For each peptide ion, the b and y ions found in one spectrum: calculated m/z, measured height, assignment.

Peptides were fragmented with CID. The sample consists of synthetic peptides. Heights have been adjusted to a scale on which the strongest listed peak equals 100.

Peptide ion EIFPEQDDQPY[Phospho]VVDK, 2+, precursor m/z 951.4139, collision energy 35
mz[361.21]=4.0 (y3)|mz[390.20]=1.0 (b3)|mz[460.28]=2.0 (y4)|mz[487.26]=1.0 (b4)|mz[579.74]=1.0 (y9++)|mz[616.30]=1.0 (b5)|mz[643.77]=3.0 (y10++)|mz[703.31]=1.0 (y5)
mz[708.29]=2.0 (y11++)|mz[744.36]=3.0 (b6)|mz[756.82]=100.0 (y12++)|mz[800.36]=32.0 (y6)|mz[830.35]=48.0 (y13++)|mz[859.38]=3.0 (b7)|mz[886.89]=8.0 (y14++)|mz[928.42]=12.0 (y7)
mz[974.41]=2.0 (b8)|mz[1043.44]=4.0 (y8)|mz[1102.47]=7.0 (b9)|mz[1158.47]=9.0 (y9)|mz[1199.52]=1.0 (b10)|mz[1512.63]=11.0 (y12)|mz[1541.62]=4.0 (b12)|mz[1640.69]=2.0 (b13)
mz[1659.69]=1.0 (y13)|mz[1755.71]=2.0 (b14)

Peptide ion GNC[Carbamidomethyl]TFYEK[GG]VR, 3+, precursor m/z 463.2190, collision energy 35
mz[172.07]=7.0 (b2)|mz[175.12]=5.0 (y1)|mz[258.67]=7.0 (y3++)|mz[274.19]=11.0 (y2)|mz[323.19]=7.0 (y4++)|mz[332.10]=5.0 (b3)|mz[404.72]=60.0 (y5++)|mz[433.15]=4.0 (b4)
mz[478.25]=15.0 (y6++)|mz[516.33]=17.0 (y3)|mz[528.78]=21.0 (y7++)|mz[557.73]=3.0 (b8++)|mz[580.22]=7.0 (b5)|mz[607.27]=2.0 (b9++)|mz[608.79]=100.0 (y8++)|mz[645.37]=11.0 (y4)
mz[665.81]=1.0 (y9++)|mz[743.28]=2.0 (b6)|mz[808.43]=4.0 (y5)

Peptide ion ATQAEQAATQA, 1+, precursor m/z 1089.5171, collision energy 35
mz[501.23]=13.3 (b5)|mz[589.29]=13.3 (y6)|mz[629.29]=26.7 (b6)|mz[700.33]=60.0 (b7)|mz[771.36]=100.0 (b8)|mz[872.41]=73.3 (b9)|mz[1000.47]=60.0 (b10)

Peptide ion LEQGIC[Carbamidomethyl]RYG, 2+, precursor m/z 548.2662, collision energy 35
mz[239.10]=12.0 (y2)|mz[243.13]=32.0 (b2)|mz[334.66]=2.0 (y5++)|mz[371.19]=23.0 (b3)|mz[395.20]=43.0 (y3)|mz[427.20]=100.0 (y7++)|mz[428.21]=33.0 (b4)|mz[429.22]=8.0 (b7++)
mz[491.72]=11.0 (y8++)|mz[510.75]=63.0 (b8++)|mz[541.30]=18.0 (b5)|mz[555.23]=76.0 (y4)|mz[668.32]=18.0 (y5)|mz[701.33]=9.0 (b6)|mz[725.34]=84.0 (y6)|mz[853.40]=64.0 (y7)
mz[857.43]=21.0 (b7)|mz[982.44]=3.0 (y8)

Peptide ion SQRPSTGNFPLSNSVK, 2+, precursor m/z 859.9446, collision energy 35
mz[333.21]=5.0 (y3)|mz[372.20]=20.0 (b3)|mz[447.26]=10.0 (y4)|mz[534.29]=20.0 (y5)|mz[593.30]=5.0 (b11++)|mz[636.82]=5.0 (b12++)|mz[657.33]=10.0 (b6)|mz[674.35]=10.0 (y13++)
mz[714.35]=5.0 (b7)|mz[737.36]=25.0 (b14++)|mz[744.43]=80.0 (y7)|mz[752.40]=25.0 (y14++)|mz[786.89]=25.0 (b15++)|mz[816.43]=5.0 (y15++)|mz[828.40]=35.0 (b8)|mz[891.49]=10.0 (y8)
mz[975.46]=100.0 (b9)|mz[1062.56]=10.0 (y10)|mz[1163.61]=5.0 (y11)|mz[1185.60]=40.0 (b11)|mz[1272.63]=15.0 (b12)|mz[1347.69]=45.0 (y13)|mz[1386.68]=15.0 (b13)|mz[1473.71]=10.0 (b14)
mz[1572.78]=25.0 (b15)

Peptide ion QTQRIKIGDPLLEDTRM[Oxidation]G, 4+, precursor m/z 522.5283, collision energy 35
mz[223.07]=1.0 (y2)|mz[298.13]=2.0 (y5++)|mz[362.65]=8.0 (y6++)|mz[379.18]=3.0 (y3)|mz[379.88]=5.0 (b10+++)|mz[417.58]=9.0 (b11+++)|mz[419.19]=30.0 (y7++)|mz[455.27]=55.0 (b12+++)
mz[480.22]=5.0 (y4)|mz[498.29]=43.0 (b13+++)|mz[514.27]=1.0 (b4)|mz[536.63]=9.0 (b14+++)|mz[569.32]=19.0 (b10++)|mz[570.31]=12.0 (b15+++)|mz[577.31]=3.0 (y15+++)|mz[595.25]=20.0 (y5)
mz[610.28]=1.0 (y11++)|mz[622.35]=10.0 (b16+++)|mz[625.86]=100.0 (b11++)|mz[627.36]=22.0 (b5)|mz[671.36]=2.0 (b17+++)|mz[682.41]=27.0 (b12++)|mz[724.29]=23.0 (y6)|mz[746.93]=4.0 (b13++)
mz[837.38]=7.0 (y7)

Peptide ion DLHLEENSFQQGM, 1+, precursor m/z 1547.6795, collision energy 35
mz[479.26]=5.0 (b4)|mz[608.30]=14.0 (b5)|mz[610.27]=1.0 (y5)|mz[737.35]=23.0 (b6)|mz[811.34]=3.0 (y7)|mz[851.39]=25.0 (b7)|mz[938.42]=25.0 (b8)|mz[940.38]=4.0 (y8)
mz[1069.43]=7.0 (y9)|mz[1085.49]=35.0 (b9)|mz[1182.51]=8.0 (y10)|mz[1213.55]=68.0 (b10)|mz[1319.57]=45.0 (y11)|mz[1341.61]=100.0 (b11)|mz[1398.63]=42.0 (b12)|mz[1432.65]=23.0 (y12)